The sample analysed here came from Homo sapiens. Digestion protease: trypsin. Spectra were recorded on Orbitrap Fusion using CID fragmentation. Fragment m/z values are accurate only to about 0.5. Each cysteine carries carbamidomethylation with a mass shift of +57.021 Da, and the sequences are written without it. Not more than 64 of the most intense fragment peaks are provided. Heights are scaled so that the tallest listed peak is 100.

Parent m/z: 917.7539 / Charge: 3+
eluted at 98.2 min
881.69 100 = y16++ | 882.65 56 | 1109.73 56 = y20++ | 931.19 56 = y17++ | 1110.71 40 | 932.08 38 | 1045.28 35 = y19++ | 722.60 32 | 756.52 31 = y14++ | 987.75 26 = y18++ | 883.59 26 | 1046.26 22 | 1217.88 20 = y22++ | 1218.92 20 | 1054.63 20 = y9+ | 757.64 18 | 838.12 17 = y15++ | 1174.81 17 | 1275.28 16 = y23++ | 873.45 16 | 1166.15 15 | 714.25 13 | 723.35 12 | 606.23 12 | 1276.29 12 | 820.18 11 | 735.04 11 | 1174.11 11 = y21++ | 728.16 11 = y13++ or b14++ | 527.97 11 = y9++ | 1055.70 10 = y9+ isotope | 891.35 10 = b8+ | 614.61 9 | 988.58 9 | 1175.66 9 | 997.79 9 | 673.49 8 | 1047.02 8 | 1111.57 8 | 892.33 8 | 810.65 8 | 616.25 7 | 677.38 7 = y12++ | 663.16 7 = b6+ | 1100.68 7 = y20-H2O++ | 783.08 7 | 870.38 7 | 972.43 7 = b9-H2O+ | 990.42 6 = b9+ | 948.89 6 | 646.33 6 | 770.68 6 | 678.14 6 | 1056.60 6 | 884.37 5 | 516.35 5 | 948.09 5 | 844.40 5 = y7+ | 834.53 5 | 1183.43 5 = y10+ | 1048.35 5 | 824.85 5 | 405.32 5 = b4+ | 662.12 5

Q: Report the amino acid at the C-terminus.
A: Lysine, symbol K.

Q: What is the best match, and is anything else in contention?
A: DSDSEEDLVSYGTGLEPLEEGERPK, probability 0.99